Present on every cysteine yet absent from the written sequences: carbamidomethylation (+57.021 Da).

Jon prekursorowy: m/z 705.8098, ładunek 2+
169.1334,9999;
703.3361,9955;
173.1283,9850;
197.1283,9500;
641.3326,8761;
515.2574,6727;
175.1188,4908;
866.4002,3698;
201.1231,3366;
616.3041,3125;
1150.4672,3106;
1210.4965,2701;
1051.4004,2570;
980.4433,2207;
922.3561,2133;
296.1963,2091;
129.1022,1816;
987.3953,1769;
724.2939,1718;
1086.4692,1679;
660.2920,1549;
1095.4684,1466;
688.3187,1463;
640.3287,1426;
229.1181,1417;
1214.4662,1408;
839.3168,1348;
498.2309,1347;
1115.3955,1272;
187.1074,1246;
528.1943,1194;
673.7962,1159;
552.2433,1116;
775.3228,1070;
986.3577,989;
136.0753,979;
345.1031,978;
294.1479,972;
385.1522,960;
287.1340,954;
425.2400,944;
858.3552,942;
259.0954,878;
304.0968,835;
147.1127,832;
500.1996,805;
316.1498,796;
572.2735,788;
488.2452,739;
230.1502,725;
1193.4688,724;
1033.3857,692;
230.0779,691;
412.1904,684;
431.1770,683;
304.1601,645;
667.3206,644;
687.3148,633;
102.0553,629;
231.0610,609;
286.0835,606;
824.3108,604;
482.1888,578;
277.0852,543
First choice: SLDN[+0.9840]NYSTPNER
Estimated probability: 0.99
Modified residues: deamidation on N4
Molecular formula: C57H87N17O25
Monoisotopic mass: 1409.6059 Da
Precursor error: -0.6 ppm
Backbone bonds with an ion: 9 of 11
Protein: Catenin delta-1 (CTNND1, O60716)
Position in protein: 899-910
Organism: Homo sapiens
Neutral mass: 1409.605 Da
Explained peaks:
175.1188  y1+
304.1601  y2+
515.2574  y4+
616.3041  y5+
703.3361  y6+
866.4002  y7+
980.4433  y8+
1095.4684  y9+
1210.4965  y10+
201.1231  b2+
316.1498  b3+
431.1770  b4+
287.1340  y2-NH3+
498.2309  y4-NH3+
1193.4688  y10-NH3+
528.1943  b5-NH3+
173.1283  a2+
229.1181  int. LD
230.0779  int. N[+0.9840]N
231.0610  int. DN[+0.9840]
345.1031  int. DN[+0.9840]N
102.0553  immonium E
136.0753  immonium Y

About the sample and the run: Species: Homo sapiens. Recorded for this sample: strain: VCaP; material: prostate cancer cell line. The protein sample was treated with trypsin for digestion. Peptides were fragmented with HCD and the spectra were recorded on Q Exactive Plus.